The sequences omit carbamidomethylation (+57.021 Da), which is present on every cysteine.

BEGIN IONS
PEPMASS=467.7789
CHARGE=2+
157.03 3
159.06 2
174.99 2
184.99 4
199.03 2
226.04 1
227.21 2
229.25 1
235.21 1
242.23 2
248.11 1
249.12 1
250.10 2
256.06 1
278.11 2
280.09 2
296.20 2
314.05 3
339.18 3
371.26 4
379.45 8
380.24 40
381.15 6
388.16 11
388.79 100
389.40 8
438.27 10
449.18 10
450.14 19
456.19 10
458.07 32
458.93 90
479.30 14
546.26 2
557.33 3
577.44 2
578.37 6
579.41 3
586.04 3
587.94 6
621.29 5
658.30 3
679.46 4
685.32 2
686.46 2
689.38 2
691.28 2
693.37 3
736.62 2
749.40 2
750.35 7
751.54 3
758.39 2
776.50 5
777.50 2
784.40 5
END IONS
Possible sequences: {"TGPTVTQVK[Label:2H(4)]": 0.99}
Explained intensity: 54%; Bonds covered: 6 of 8; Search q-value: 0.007; From protein: Treacle protein (TCOF1, Q13428); Position in protein: 747-755; Taxon: Homo sapiens; Observed mass: 933.543 Da
Fragment matches: {"339.18": "b4-H2O", "388.79": "y7++", "438.27": "b5-H2O", "456.19": "b5", "458.93": "p-H2O++", "479.30": "y4", "557.33": "b6", "578.37": "y5", "579.41": "y5 M+1", "679.46": "y6", "776.50": "y7", "777.50": "y7 M+1", "784.40": "b8"}

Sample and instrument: Material from Homo sapiens was analysed. Triple SILAC (K0R0 control, K4R6 GFP-NHP2, K8R10 GFP-GAR1) HEK293 Flp-In T-REx cells; GFP-Trap IP, pooled beads, SDS elution, SDS-PAGE, 10 gel slices, in-gel trypsin digestion; nanoLC-MS/MS on LTQ Orbitrap Elite with CID ion-trap MS/MS. Experimental condition: strain: HEK293 Flp-In T-REx; material: GFP-Trap immunoprecipitate from whole-cell extract; treatment: doxycycline induction of GFP-tagged bait; time: 3 h induction; extract: SDS-PAGE gel slices, in-gel trypsin digest; mixed silac conditions: parental control cells (light), GFP-NHP2 (medium), GFP-GAR1 (heavy). The peptides result from digestion with trypsin. Recorded on LTQ Orbitrap Elite. Fragment tolerance: 0.5 m/z.